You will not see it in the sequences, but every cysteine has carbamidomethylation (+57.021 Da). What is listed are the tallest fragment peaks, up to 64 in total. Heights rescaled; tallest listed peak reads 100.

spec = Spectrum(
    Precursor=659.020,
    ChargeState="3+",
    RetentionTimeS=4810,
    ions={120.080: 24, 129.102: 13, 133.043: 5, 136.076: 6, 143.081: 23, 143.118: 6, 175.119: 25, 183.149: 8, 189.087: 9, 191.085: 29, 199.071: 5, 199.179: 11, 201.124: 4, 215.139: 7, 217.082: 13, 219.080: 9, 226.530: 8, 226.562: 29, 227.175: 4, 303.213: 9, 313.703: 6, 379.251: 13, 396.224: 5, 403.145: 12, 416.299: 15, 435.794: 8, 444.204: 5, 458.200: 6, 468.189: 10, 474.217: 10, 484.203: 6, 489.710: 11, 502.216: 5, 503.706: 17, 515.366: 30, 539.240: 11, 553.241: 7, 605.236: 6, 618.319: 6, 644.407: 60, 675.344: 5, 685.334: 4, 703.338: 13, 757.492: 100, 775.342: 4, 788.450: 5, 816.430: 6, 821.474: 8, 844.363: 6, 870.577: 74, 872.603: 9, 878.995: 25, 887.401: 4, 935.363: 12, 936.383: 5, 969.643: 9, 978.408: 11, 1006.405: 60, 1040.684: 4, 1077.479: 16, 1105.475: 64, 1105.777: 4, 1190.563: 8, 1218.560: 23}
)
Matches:
* SMDDRIGCAVIIEVLKR	99%
Theoretical neutral mass: 1974.0391 Da
Protein match: M42 family peptidase (CBS1_07220, A0AAE5XCM4)
Position in protein: 166-182
Organism: Fervidobacterium changbaicum
Neutral mass: 1974.038 Da
Marked peaks:
y1 175.119
y2 303.213
y3 416.299
y4 515.366
y5 644.407
y6 757.492
y6 2+ 379.251
y7 870.577
y7 2+ 435.794
y8 969.643
y9 1040.684
y14 2+ 821.474
y15 2+ 878.995
b2 219.080
b5 605.236
b7 775.342
b8 935.363
b8 2+ 468.189
b9 1006.405
b9 2+ 503.706
b10 1105.475
b10 2+ 553.241
b11 1218.560
y5-H2O 2+ 313.703
a2 191.085
a9 978.408
a10 1077.479
a11 1190.563
int II-CO 199.179
int II 227.175
immonium C(cam) 133.043

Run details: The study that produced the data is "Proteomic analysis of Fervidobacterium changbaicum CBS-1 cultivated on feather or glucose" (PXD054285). Sample from Fervidobacterium changbaicum. Sample details: strain: CBS-1; genome: CP026721. Digest: trypsin. MS used: Orbitrap Exploris 480.